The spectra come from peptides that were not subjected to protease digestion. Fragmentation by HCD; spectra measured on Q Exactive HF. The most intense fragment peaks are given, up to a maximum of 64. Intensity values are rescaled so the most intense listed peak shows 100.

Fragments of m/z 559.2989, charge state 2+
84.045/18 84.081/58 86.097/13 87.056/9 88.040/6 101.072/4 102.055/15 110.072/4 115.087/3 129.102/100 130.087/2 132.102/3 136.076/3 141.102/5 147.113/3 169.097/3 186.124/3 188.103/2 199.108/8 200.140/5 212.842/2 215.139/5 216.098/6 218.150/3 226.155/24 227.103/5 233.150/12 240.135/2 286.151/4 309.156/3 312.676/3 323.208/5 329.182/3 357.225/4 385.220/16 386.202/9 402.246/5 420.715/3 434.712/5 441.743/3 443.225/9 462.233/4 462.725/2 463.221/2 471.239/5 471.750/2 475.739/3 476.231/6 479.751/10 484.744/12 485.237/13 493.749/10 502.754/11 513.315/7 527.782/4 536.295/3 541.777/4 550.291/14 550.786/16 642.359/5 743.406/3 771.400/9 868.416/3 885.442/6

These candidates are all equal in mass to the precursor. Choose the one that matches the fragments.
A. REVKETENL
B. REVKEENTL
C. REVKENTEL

B
b and y ions matched: 8 for A, 12 for B and 7 for C.

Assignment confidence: secure
Assigned peaks: 84.05 -> immonium E-H2O, 84.08 -> immonium K-NH3, 86.10 -> immonium L/I, 87.06 -> immonium N, 102.06 -> immonium E, 132.10 -> y1, 215.14 -> y2-H2O, 233.15 -> y2, 286.15 -> b2, 312.68 -> b5-H2O(2+), 329.18 -> y3-H2O, 357.23 -> a3, 385.22 -> b3, 386.20 -> b6(2+), 434.71 -> b7-NH3(2+), 443.23 -> b7(2+), 476.23 -> y4, 484.74 -> b8-H2O(2+), 485.24 -> b8-NH3(2+), 493.75 -> b8(2+), 513.32 -> b4, 550.29 -> prec-H2O(2+), 550.79 -> prec-NH3(2+), 642.36 -> b5, 743.41 -> a6, 771.40 -> b6, 868.42 -> b7-NH3, 885.44 -> b7